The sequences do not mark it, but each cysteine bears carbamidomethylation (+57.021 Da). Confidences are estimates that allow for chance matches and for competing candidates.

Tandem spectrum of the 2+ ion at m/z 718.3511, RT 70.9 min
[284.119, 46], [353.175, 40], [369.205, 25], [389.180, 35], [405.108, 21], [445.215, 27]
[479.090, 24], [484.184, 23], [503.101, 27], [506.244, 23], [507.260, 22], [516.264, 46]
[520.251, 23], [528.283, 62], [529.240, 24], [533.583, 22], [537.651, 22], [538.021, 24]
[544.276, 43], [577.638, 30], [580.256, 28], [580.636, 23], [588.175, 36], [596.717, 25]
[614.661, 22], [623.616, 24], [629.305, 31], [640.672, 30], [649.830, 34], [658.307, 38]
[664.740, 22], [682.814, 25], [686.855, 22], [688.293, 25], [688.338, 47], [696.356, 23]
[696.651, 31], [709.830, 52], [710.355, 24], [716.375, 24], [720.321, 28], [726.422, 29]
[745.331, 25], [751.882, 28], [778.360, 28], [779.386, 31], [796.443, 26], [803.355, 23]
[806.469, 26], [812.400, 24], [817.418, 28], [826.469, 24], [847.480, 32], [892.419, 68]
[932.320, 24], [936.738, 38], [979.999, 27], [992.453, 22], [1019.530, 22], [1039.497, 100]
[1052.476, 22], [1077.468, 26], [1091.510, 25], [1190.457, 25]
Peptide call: no confident match

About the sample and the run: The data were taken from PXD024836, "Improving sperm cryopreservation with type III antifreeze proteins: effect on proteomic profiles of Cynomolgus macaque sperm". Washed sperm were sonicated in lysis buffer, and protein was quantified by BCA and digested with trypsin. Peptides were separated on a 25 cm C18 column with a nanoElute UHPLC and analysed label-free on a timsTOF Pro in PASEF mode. The proteins were cleaved with trypsin. Mass spectrometer used: timsTOF Pro.